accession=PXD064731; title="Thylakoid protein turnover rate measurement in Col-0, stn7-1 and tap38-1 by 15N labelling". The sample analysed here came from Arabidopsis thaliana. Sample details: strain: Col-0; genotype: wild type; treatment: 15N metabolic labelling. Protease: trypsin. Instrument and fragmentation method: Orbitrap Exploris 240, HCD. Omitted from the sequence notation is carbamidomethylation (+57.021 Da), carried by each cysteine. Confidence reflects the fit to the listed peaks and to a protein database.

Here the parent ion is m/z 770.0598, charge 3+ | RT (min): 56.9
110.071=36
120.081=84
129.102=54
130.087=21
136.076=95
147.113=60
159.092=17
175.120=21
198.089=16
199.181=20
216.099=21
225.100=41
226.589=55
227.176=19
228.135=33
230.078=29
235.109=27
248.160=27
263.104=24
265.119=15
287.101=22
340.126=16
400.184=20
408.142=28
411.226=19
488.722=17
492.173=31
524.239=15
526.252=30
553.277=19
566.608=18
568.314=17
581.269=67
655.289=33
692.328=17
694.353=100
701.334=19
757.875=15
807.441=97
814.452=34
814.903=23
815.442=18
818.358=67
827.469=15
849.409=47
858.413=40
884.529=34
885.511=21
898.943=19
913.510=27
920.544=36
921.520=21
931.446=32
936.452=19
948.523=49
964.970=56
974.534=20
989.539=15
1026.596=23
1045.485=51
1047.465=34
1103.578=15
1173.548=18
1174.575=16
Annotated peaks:
* 694.353 = b6
* 807.441 = b7
* 136.076 = immonium Y
* 581.269 = b5
* 818.358 = y6
* 147.113 = y1
* 129.102 = y1-H2O
* 1045.485 = y8
* 225.100 = b2
* 110.071 = immonium H
* 228.135 = LN internal
* 655.289 = y5
* 931.446 = y7
* 526.252 = y4
* 408.142 = YED internal
* 248.160 = y2
* 130.087 = y1-NH3
* 216.099 = NT internal
* 199.181 = LI-CO internal
* 411.226 = y3
* 553.277 = a5
* 227.176 = LI internal
* 1173.548 = y9
* 568.314 = b10++
* 198.089 = NT-H2O internal
* 340.126 = b3
* 265.119 = YT internal
Best match: SHDQLILLNTQNLYEDYTK 99%
Mods: none
Share of listed intensity explained: 51%
Cleavages seen: 14 of 18
Precursor neutral mass: 2307.158 Da
Order not fixed by the main ion series: S1-H2, Q4-L5, L8-T10